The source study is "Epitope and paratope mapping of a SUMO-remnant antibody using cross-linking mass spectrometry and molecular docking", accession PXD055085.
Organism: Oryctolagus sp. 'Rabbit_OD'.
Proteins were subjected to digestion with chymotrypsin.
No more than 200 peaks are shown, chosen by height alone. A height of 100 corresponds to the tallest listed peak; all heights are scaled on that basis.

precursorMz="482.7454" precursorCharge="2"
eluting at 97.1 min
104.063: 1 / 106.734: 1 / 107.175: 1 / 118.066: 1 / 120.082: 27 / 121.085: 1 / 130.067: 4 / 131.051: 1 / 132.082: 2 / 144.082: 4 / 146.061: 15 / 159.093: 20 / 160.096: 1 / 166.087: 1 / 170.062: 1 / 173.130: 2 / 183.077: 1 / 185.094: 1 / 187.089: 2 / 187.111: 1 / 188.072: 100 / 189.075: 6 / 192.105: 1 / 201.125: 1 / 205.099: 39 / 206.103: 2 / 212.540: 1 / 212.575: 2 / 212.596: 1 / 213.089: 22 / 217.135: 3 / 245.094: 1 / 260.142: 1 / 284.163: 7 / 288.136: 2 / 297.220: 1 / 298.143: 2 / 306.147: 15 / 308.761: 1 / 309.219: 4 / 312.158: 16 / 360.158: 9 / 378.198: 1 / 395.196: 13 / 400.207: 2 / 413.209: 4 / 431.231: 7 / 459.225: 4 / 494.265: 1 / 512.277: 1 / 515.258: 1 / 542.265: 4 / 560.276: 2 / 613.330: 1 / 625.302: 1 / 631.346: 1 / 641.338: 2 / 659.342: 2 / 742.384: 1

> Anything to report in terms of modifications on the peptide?
No, none.

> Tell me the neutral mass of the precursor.
Evaluating 2 × (m/z − 1.00728) gives 963.476 Da.

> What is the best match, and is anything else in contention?
FPDVTVTW - 99%

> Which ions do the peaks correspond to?
205.10,y1
306.15,y2
360.16,b3
459.23,b4
560.28,b5
659.34,b6
187.09,y1-18
288.14,y2-18
542.27,b5-18
641.34,b6-18
742.38,b7-18
217.14,a2
431.23,a4
631.35,a6
312.16,int PDV
413.21,int PDVT
512.28,int PDVTV
120.08,imm(F)
159.09,imm(W)
121.09,imm(F) isotope
160.10,imm(W) isotope
206.10,y1 isotope

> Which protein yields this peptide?
Ig kappa-b4 chain C region (P01840, Oryctolagus cuniculus), residues 32 to 39; it is shared, with other genes numbering 21.

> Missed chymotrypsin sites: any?
No.

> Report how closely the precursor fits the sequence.
The calculated m/z equals 482.7424; accordingly, the error equals +6.3 ppm.